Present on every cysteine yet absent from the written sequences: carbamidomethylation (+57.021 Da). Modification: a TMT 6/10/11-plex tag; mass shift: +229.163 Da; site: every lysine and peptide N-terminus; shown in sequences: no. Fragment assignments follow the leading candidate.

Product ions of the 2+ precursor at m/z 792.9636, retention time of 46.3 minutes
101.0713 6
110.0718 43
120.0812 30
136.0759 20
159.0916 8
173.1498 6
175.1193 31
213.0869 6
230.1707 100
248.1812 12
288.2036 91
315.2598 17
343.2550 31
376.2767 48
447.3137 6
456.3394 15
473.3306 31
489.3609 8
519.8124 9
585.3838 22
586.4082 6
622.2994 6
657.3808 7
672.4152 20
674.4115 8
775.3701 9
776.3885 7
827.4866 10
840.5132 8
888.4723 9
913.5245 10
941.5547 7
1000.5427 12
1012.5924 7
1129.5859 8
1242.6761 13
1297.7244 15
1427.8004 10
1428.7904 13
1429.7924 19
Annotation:
ion	m/z
y1+	175.1193
y2+	288.2036
y10+	1000.5427
y11+	1129.5859
y12+	1242.6761
b1+	343.2550
b2+	456.3394
b3+	585.3838
b4+	672.4152
b6+	840.5132
b7+	941.5547
b8+	1012.5924
b11+	1297.7244
a1+	315.2598
cleaved tag	230.1707
Peptide: LLESPATALGDIR
ID confidence: 0.99
Close rivals: none in contention
Modifications: only the fixed ones
Chemical formula: C67[13C]4H122N17[15N]O22
Monoisotopic mass: 1583.9086 Da
Intensity explained: 53%
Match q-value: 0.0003
Precursor neutral mass: 1583.913 Da
Order not fixed by the main ion series: P5-A6, L9-D11

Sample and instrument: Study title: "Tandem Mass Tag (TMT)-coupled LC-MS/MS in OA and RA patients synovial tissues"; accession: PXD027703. The material is from Homo sapiens. Recorded for this sample: run type: fraction series; material: synovial tissue; mixed groups: rheumatoid arthritis pools and osteoarthritis pools; extract: high pH reversed-phase peptide fraction. Digestion of the proteins employed trypsin. Recorded with HCD fragmentation (instrument: Q Exactive).